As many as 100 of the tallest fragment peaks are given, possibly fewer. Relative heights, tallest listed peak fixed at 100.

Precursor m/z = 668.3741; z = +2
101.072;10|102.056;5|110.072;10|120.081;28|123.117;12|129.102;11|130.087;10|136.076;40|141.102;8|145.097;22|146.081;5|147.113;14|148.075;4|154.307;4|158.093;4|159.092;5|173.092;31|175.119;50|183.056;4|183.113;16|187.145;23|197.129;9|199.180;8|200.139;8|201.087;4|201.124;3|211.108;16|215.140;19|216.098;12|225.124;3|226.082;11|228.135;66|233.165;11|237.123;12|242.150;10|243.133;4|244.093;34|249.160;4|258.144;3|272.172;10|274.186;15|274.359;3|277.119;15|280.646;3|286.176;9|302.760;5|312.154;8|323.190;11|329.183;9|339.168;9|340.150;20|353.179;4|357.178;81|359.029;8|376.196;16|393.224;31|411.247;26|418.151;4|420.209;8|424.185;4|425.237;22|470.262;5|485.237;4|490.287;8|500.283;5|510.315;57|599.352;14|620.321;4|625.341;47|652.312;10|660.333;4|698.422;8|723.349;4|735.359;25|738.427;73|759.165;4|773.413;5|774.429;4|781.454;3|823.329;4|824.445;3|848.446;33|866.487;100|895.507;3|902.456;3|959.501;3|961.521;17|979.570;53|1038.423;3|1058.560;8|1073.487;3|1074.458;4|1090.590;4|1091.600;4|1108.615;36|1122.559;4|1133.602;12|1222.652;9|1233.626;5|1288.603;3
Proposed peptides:
#1 INELQLDVHVR, 99%
Chemical formula: C58H98N18O18
Share of listed intensity explained: 57%
Backbone bonds with an ion: 10 of 10
Protein match: Stretchin-Mlck, isoform R (Strn-Mlck, A1ZA73)
Taxon: Drosophila melanogaster
Order taken from the database: none
Fragment matches: 866.487 (y7); 357.178 (b3); 738.427 (y6); 228.135 (b2); 510.315 (y4); 979.570 (y8); 175.119 (y1); 625.341 (y5); 1108.615 (y9); 244.093 (int. NE); 411.247 (y3); 425.237 (y7-NH3++); 340.150 (b3-NH3); 215.140 (int. EL-CO); 211.108 (b2-NH3); 274.186 (y2); 216.098 (int. NE-CO); 226.082 (int. NE-H2O); 110.072 (Imm-H); 242.150 (int. LQ); 101.072 (Imm-Q); 329.183 (a3); 1222.652 (y10); 339.168 (b3-H2O); 200.139 (a2); 490.287 (y8++); 470.262 (b4); 102.056 (Imm-E); 243.133 (int. EL); 158.093 (y1-NH3); 485.237 (int. NELQ); 225.124 (int. EL-H2O)

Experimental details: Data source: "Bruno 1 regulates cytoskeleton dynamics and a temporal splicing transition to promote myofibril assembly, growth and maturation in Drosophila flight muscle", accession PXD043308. The sample was sourced from Drosophila melanogaster. Conditions of this sample: material: flight muscle. Proteolytic enzyme: trypsin. Instrument used: Q Exactive HF. Fragmentation used: HCD.